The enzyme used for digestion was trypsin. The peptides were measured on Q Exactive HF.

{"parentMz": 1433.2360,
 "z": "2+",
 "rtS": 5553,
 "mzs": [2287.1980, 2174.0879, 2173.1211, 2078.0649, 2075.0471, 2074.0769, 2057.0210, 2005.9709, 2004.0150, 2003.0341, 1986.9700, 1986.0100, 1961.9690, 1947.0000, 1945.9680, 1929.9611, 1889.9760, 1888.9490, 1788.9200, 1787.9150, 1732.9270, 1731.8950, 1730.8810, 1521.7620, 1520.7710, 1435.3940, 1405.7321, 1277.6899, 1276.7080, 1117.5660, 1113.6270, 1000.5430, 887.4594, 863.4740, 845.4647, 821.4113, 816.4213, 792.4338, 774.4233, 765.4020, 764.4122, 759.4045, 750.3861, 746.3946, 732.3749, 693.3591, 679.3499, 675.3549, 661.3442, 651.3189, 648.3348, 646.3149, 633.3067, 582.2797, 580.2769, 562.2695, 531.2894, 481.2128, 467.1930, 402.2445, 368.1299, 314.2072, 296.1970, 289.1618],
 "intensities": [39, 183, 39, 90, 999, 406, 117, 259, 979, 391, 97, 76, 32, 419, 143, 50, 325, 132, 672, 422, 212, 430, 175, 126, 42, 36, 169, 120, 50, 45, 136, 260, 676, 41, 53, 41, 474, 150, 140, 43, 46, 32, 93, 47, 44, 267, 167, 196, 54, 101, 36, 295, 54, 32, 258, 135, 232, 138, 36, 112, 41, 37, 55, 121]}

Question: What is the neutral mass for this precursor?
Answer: In daltons, 2864.457, from (m/z − 1.00728) × 2.

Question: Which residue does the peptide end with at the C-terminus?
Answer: Residue: arginine (R).

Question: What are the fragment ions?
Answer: [(289.1618, "y_2 +NR"), (402.2445, "y_3 +I"), (531.2894, "y_4 +E"), (646.3149, "y_5 +D"), (759.4045, "y_6 +I"), (816.4213, "y_7 +G"), (887.4594, "y_8 +A"), (1000.5430, "y_9 +I"), (1113.6270, "y_10 +L"), (1276.7080, "y_11 +Y"), (1405.7321, "y_12 +E"), (1520.7710, "y_13 +D"), (1730.8810, "y_15 +PL"), (1787.9150, "y_16 +G"), (1888.9490, "y_17 +T"), (1945.9680, "y_18 +G"), (2003.0341, "y_19 +G"), (2074.0769, "y_20 +A"), (2173.1211, "y_21 +V"), (314.2072, "b_3 +IVT"), (580.2769, "b_5 +YC"), (693.3591, "b_6 +L"), (792.4338, "b_7 +V"), (863.4740, "b_8 +A"), (1986.0100, "y_19-17"), (2057.0210, "y_20-17"), (296.1970, "b_3-18"), (562.2695, "b_5-18"), (675.3549, "b_6-18"), (774.4233, "b_7-18"), (845.4647, "b_8-18"), (1117.5660, "b_12-18"), (368.1299, "internal TYC"), (467.1930, "internal VTYC"), (481.2128, "internal TYCL"), (1788.9200, "y_16 M+1")]

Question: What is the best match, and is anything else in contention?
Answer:
* IVTYCLVAGGTGPLDEYLIAGIDEINR, very high

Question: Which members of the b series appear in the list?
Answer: b3, b5, b6, b7 and b8.

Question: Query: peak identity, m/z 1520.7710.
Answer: You are looking at y_13 at m/z 1520.7710, which corresponds to the last 13 residues (DEYLIAGIDEINR), charge 1+.

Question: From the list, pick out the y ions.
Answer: y2, y3, y4, y5, y6, y7, y8, y9, y10, y11, y12, y13, y15, y16, y17, y18, y19, y20 and y21.

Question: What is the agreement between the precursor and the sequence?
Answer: Error -1.9 ppm vs. calculated m/z 1433.2388.